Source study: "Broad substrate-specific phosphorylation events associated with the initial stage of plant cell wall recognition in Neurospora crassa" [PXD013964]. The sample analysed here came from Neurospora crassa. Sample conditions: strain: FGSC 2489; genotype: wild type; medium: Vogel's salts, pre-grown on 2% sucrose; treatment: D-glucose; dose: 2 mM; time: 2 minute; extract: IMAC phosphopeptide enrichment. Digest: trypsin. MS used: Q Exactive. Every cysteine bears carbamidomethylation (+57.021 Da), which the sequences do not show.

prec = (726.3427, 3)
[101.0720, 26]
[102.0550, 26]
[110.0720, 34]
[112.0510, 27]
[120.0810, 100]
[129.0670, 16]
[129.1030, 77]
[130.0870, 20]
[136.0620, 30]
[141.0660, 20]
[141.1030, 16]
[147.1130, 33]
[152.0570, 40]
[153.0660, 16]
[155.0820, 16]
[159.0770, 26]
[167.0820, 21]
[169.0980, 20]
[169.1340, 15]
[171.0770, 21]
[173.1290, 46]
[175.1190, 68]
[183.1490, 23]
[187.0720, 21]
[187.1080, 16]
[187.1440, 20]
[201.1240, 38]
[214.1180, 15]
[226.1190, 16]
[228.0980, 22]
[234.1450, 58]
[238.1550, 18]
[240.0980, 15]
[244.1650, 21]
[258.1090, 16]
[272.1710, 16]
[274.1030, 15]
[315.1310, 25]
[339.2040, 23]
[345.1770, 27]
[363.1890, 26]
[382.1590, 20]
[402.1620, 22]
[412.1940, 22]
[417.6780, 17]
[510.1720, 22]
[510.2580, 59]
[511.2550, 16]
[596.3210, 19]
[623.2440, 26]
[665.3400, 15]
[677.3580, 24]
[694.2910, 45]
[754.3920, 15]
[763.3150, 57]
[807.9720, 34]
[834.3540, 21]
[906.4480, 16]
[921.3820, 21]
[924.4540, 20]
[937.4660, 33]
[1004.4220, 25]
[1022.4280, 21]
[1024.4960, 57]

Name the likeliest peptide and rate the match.
RAS[+79.9663]DLASASTISGEQIFESK (99%)

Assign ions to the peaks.
imm. F (120.0810) | y1-H2O (129.1030) | y4 (510.2580) | y2 (234.1450) | b7-H2O (763.3150) | y9 (1024.4960) | int(IS-CO) (173.1290) | b6 (694.2910) | int(IS) (201.1240) | y8 (937.4660) | y1 (147.1130) | y3-H2O (345.1770) | int(AS) (159.0770) | imm. E (102.0550) | imm. Q (101.0720) | y3 (363.1890) | int(GEQ) (315.1310) | int(SGEQ) (402.1620) | b4-H3PO4 (412.1940) | b4 (510.1720) | b9-H2O (921.3820) | b8-H2O (834.3540) | b10-H2O (1022.4280) | int(GE) (187.0720) | y1-NH3 (130.0870) | int(AS-H2O) (141.0660) | b7-H2O++ (382.1590) | b6-H3PO4 (596.3210) | b8-H2O++ (417.6780) | int(EQ) (258.1090) | int(EQ-H2O) (240.0980) | int(SGE) (274.1030) | b8-H3PO4 (754.3920)

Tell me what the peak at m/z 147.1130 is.
m/z 147.1130 represents y1, namely the last residue (K), charge 1+.